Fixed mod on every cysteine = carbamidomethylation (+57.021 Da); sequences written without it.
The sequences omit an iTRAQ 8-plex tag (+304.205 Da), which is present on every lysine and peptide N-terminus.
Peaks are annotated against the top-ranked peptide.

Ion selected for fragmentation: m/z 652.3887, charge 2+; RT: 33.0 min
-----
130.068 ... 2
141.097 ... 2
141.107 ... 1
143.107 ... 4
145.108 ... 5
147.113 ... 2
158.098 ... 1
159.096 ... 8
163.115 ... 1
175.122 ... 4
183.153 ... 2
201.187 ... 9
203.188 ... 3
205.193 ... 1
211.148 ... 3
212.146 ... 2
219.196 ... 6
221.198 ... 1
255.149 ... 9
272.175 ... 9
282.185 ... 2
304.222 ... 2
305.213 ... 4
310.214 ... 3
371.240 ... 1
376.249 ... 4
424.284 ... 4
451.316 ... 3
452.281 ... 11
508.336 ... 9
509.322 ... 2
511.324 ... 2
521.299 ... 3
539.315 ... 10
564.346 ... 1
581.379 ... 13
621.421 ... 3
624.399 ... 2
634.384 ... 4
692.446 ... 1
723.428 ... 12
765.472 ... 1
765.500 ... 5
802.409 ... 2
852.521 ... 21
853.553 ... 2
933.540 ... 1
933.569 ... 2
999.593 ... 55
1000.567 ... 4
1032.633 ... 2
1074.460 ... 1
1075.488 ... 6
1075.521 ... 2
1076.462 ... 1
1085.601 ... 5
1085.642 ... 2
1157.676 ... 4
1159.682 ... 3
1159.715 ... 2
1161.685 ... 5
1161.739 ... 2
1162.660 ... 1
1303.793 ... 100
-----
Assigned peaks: [(852.521, "y8"), (581.379, "y5"), (723.428, "b4"), (452.281, "b1"), (539.315, "b2"), (272.175, "y2"), (255.149, "y2-NH3"), (765.500, "y7"), (424.284, "a1"), (305.213, "cleaved tag"), (634.384, "b3-H2O"), (175.122, "y1"), (521.299, "b2-H2O"), (310.214, "PLV internal"), (1032.633, "b7"), (933.569, "b6"), (624.399, "a3"), (511.324, "a2"), (371.240, "y3"), (564.346, "y5-NH3")]
Shortlist: {"FSLAPLVPR": 0.99}
Modified residues: only the fixed ones | Formula: C55[13C]7H102N15[15N]O14 | Theoretical neutral mass: 1302.7967 Da | Intensity explained: 30% | Cleavages seen: 6 of 8 | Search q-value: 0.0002 | Neutral mass: 1302.763 Da | Order not shown by the fragments: L3-A4, P5-L6

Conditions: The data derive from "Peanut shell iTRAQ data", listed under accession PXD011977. In terms of species, the sample is from Arachis hypogaea. The sample: run type: fraction series; material: shell; extract: high-pH reversed-phase peptide fraction; itraq channels: mixed treatment conditions. Digestion enzyme: trypsin. Spectra were acquired on TripleTOF 5600.